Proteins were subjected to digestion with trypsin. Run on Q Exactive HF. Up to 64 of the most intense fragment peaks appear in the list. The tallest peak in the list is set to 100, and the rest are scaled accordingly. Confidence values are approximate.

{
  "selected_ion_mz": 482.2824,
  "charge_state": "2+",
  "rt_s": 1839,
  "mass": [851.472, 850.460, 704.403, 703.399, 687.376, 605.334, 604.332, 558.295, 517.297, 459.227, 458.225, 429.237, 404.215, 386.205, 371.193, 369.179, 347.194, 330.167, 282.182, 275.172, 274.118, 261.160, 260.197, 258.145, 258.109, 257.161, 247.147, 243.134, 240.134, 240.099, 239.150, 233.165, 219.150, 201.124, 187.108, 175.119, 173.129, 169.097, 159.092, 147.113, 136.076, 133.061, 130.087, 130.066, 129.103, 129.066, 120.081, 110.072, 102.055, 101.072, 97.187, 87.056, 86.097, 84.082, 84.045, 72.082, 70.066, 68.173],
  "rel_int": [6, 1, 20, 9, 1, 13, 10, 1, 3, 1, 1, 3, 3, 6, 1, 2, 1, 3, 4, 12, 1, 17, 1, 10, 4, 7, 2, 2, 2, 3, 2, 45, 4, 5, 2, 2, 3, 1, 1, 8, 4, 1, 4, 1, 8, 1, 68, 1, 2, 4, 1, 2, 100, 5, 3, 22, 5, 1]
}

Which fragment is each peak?
y1 +K 147.11 | y2 +Q 275.17 | y3 +E 404.22 | y4 +L 517.30 | y5 +S 604.33 | y6 +V 703.40 | b2 +LF 261.16 | y1-H2O 129.10 | y1-NH3 130.09 | y2-H2O 257.16 | y2-NH3 258.15 | y3-H2O 386.21 | a2 233.17 | int. VS-H2O 169.10 | int. SL-CO 173.13 | int. VS 187.11 | int. SL 201.12 | int. FV-CO 219.15 | int. EQ-H2O 240.10 | int. LE 243.13 | int. FV 247.15 | int. EQ 258.11 | int. SLE 330.17 | int. LEQ 371.19 | int. VSLE 429.24 | int. SLEQ 458.23 | V immonium 72.08 | E-H2O immonium 84.05 | K-NH3 immonium 84.08 | L/I immonium 86.10 | Q immonium 101.07 | E immonium 102.06 | F immonium 120.08

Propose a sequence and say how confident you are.
LFVSLEQK (confidence 99%)

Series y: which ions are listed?
y1, y2, y3, y4, y5 and y6.

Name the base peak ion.
m/z: 86.097 | Ion: L/I immonium | Description: the immonium ion of leucine or isoleucine

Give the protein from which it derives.
Myosin heavy chain isoform L (Mhc, A0A1B1NJ80, Locusta migratoria), residues 19 to 26; the same sequence is also encoded elsewhere (other genes: 1).

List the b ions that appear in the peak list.
b2.